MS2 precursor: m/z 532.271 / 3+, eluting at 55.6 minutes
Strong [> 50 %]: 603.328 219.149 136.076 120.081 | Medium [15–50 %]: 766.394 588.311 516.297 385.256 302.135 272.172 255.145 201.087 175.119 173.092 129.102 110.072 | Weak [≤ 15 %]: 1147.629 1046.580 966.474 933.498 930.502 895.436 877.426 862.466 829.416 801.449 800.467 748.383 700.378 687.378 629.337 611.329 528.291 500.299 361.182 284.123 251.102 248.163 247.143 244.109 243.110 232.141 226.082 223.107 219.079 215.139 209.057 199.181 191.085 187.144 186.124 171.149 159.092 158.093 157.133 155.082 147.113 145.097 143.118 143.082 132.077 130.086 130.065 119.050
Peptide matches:
1. GKGWVTAEYSMLPR, probability 99%
Mods: none | Chemical formula: C72H111N19O20S | Explained intensity: 55% | Source protein: Ribonuclease PH (rph, A0AAJ6AQ57) | Residues: 59-72 | Stretches of unproven order: G1-K2, G3-V5
Peaks accounted for:
136.076,immonium Y
145.097,internal TA-CO
155.082,internal TA-H2O
158.093,y1-NH3
159.092,immonium W
173.092,internal TA
175.119,y1
186.124,b2
191.085,internal SM-CO
201.087,internal AE
219.079,internal SM
223.107,internal YS-CO
244.109,internal GW
251.102,internal YS
255.145,y2-NH3
272.172,y2
284.123,internal TAE-H2O
302.135,internal TAE
385.256,y3
500.299,a5
516.297,y4
528.291,b5
603.328,y5
611.329,b6-H2O
629.337,b6
700.378,b7
748.383,y6-H2O
766.394,y6
829.416,b8
877.426,y7-H2O
895.436,y7
966.474,y8
Probably mixed in: FVAETLATLRDETK, charge 3, m/z 531.95; its peaks: y1 147.113, b2 247.143, y2 248.163, y7 862.466, y8 933.498, y9 1046.580, y10 1147.629

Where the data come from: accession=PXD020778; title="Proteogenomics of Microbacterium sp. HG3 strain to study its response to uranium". organism=Microbacterium sp. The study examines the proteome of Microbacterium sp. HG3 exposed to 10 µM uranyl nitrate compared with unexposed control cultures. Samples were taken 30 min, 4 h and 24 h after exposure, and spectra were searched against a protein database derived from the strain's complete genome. Experimental condition: strain: HG3. Peptides were generated by digestion with trypsin. These spectra were measured on Q Exactive HF.